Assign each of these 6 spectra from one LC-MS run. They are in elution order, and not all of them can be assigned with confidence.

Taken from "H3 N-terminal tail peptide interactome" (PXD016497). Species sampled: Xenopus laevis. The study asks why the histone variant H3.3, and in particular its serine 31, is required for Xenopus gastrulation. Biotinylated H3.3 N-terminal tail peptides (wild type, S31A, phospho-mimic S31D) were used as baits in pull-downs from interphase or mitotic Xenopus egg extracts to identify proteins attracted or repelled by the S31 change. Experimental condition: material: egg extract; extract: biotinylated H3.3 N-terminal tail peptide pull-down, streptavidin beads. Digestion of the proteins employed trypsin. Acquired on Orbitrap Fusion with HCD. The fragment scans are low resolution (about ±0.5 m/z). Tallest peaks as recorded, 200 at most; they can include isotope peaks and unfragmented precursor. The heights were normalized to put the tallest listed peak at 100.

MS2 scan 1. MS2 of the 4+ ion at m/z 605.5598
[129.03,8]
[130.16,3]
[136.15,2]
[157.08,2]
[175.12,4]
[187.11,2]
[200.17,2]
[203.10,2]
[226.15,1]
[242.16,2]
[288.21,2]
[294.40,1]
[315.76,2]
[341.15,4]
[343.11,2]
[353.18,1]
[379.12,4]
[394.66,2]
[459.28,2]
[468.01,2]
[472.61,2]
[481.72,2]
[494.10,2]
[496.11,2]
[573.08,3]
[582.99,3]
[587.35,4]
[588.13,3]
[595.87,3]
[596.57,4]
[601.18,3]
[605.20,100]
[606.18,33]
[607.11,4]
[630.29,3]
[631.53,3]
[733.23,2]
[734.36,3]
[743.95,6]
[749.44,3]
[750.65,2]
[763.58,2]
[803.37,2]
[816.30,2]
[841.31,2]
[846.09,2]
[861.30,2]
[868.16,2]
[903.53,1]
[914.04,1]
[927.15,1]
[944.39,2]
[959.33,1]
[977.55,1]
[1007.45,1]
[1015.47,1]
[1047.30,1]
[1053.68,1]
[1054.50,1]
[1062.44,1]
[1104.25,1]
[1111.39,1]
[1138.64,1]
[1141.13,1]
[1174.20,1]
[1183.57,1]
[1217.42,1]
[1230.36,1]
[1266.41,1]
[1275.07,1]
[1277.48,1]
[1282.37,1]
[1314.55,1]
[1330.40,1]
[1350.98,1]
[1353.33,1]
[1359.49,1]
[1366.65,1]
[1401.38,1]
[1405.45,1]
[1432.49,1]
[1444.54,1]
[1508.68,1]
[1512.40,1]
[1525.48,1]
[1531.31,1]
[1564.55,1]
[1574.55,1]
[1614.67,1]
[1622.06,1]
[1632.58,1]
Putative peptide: no confident match

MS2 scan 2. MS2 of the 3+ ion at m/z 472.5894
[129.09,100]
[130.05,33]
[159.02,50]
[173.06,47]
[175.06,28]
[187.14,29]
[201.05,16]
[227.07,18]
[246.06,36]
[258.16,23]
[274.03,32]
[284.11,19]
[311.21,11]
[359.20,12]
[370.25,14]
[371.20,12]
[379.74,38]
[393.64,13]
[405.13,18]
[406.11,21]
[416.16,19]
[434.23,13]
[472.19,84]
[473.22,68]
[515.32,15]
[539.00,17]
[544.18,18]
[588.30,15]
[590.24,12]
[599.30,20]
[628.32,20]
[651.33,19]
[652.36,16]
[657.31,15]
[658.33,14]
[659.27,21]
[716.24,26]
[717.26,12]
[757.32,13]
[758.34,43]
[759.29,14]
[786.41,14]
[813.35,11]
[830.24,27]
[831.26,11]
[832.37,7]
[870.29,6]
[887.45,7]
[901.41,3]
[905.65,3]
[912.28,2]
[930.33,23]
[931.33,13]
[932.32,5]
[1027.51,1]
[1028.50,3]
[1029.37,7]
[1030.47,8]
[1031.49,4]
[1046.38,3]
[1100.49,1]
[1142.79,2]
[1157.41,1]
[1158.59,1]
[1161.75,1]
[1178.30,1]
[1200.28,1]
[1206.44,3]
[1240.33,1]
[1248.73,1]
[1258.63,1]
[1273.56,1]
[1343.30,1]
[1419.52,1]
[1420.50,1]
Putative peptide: unknown

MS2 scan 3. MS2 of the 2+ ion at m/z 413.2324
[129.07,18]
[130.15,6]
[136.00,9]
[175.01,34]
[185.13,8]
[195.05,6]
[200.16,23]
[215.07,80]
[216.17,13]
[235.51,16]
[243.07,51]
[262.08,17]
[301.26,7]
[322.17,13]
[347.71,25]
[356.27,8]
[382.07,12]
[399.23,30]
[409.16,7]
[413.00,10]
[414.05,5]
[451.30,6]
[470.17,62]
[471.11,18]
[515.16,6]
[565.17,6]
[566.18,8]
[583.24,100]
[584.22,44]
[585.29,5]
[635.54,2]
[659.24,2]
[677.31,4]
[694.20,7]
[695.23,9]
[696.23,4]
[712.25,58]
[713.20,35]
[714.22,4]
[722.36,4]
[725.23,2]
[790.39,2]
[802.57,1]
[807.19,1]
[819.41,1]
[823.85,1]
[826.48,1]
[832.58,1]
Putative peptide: ELLGHTR
Posterior probability: 40%
Fragment annotation:
175.01	y1
470.17	y4
235.51	y4++
583.24	y5
243.07	b2
356.27	b3
565.17	y5-H2O
566.18	y5-NH3
215.07	a2
471.11	y4 13C
584.22	y5 13C

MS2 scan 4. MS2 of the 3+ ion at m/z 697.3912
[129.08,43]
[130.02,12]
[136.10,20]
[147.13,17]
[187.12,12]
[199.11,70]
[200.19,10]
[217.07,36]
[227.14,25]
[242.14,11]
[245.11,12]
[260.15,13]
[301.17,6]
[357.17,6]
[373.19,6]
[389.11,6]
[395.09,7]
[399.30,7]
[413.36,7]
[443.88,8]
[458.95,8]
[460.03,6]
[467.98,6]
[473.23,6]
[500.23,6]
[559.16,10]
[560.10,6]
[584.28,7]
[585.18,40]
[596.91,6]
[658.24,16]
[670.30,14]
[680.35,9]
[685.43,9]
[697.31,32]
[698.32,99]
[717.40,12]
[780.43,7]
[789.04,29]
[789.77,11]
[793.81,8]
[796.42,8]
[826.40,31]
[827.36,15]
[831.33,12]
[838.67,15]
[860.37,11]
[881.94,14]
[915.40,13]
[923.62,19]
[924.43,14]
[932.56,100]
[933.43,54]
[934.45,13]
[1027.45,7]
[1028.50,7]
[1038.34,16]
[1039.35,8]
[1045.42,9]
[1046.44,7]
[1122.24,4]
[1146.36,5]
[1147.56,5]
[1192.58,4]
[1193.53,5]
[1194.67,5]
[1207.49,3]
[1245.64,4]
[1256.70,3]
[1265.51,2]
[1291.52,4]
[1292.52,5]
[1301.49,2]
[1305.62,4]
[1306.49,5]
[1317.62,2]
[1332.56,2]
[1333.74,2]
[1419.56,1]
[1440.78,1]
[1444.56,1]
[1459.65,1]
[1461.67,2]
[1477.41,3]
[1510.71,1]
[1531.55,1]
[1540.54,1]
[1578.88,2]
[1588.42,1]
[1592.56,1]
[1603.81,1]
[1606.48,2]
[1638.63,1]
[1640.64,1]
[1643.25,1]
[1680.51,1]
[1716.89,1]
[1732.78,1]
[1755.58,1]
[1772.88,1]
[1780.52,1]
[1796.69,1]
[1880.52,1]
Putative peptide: LITSVGDIVNHDPAVGNKLK
Posterior probability: 99%
Intensity explained: 39%; Backbone bonds with an ion: 11 of 19; Order not fixed by the main ion series: G6-I8, N10-D12, P13-A14, G16-K18
Fragment annotation:
147.13	y1
260.15	y2
559.16	y5
658.24	y6
826.40	y8
1192.58	y11
596.91	y11++
1291.52	y12
789.04	y15++
838.67	y16++
881.94	y17++
932.56	y18++
227.14	b2
129.08	y1-H2O
242.14	y2-H2O
199.11	a2
923.62	y18-H2O++ or y9-H2O
827.36	y8 13C

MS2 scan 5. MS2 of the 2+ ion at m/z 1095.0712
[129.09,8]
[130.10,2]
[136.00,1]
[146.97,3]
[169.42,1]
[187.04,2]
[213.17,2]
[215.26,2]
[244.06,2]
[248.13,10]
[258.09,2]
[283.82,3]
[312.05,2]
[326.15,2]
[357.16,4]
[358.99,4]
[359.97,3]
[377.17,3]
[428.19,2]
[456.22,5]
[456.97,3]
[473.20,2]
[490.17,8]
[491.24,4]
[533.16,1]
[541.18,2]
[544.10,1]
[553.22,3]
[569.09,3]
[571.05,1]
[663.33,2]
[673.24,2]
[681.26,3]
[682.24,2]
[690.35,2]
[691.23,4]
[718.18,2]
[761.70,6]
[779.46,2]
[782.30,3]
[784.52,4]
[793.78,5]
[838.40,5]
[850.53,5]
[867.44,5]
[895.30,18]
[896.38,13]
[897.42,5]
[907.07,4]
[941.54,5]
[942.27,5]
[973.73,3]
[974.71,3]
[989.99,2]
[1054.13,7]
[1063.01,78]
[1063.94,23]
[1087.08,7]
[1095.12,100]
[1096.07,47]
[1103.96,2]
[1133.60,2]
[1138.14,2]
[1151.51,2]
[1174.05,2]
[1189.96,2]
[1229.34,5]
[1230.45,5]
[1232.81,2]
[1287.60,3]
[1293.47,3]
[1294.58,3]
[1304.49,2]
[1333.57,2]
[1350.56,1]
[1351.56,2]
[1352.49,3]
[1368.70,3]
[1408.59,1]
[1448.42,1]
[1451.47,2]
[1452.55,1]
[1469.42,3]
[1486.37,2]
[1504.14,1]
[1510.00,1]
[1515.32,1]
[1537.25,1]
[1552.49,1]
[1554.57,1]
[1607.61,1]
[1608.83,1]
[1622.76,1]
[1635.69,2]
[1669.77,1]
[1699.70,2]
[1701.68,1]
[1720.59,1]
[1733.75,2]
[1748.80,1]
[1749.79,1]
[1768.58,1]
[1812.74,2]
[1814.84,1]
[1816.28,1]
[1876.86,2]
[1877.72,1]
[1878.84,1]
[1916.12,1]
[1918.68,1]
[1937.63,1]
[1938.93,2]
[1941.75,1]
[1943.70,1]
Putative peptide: no reliable match

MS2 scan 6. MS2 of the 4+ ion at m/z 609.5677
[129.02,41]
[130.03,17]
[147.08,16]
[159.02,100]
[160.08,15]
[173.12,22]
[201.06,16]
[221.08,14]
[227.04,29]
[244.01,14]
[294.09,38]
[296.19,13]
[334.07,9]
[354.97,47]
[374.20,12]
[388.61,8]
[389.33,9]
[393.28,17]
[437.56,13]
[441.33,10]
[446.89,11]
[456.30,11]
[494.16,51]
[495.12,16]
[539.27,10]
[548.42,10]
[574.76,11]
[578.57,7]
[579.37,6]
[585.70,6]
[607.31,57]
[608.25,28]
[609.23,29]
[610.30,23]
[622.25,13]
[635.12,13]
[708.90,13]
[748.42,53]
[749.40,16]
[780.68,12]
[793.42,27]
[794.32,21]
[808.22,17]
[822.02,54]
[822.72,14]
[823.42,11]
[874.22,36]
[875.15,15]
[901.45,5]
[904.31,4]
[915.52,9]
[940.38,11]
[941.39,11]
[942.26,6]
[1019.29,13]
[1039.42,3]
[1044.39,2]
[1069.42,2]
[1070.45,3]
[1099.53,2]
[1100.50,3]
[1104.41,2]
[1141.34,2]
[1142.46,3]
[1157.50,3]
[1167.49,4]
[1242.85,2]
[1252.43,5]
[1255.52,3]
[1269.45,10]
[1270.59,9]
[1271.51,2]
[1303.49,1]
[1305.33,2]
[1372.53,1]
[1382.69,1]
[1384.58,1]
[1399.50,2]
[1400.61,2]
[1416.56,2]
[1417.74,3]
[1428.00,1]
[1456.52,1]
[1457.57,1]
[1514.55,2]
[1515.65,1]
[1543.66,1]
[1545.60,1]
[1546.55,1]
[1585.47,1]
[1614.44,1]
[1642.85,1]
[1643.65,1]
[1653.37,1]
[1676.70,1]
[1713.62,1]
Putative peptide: no reliable match